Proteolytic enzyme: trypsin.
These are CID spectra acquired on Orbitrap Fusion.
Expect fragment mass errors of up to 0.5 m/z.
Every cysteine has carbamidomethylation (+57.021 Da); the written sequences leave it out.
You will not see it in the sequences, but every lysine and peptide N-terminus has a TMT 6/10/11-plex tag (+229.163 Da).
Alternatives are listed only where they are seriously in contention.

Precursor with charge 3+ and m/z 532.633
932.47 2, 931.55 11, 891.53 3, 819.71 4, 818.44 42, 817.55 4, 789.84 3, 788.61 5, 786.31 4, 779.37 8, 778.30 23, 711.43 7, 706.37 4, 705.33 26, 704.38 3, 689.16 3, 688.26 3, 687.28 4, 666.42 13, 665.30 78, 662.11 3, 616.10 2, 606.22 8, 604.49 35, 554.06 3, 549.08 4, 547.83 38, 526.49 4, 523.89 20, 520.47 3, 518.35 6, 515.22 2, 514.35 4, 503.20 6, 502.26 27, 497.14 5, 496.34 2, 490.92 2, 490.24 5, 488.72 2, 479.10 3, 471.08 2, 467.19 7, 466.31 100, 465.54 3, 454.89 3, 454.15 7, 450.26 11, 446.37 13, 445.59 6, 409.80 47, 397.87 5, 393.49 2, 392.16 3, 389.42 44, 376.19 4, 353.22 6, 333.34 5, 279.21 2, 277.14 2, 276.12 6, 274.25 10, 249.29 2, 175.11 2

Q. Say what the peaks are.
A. y1 175.11; y2 274.25; y4 502.26; y5 665.30; y6 778.30; y7 891.53; y7 2+ 446.37; b4 606.22; b5 705.33; b6 818.44; b6 2+ 409.80; b7 931.55; b7 2+ 466.31; b8 2+ 547.83; b9 2+ 604.49; b11 2+ 711.43; b5-H2O 687.28; a2 376.19; y6 2+ or y3 389.42; y4 iso1 503.20; y5 iso1 666.42; b5 iso1 706.37; y6 iso1 779.37; b7 iso1 932.47

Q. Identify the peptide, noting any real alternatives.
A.
* SSSDVLIYLDVR (0.99)

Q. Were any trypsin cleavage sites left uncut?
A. No site was missed.

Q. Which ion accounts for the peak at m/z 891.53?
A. m/z 891.53 corresponds to y7, i.e. the last 7 residues (LIYLDVR), charge 1+.

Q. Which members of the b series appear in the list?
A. b4, b5, b6, b7, b8, b9 and b11.

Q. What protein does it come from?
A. 2'-phosphotransferase (PAPYR_717, A0ABQ8V0V5), residues 154 to 165.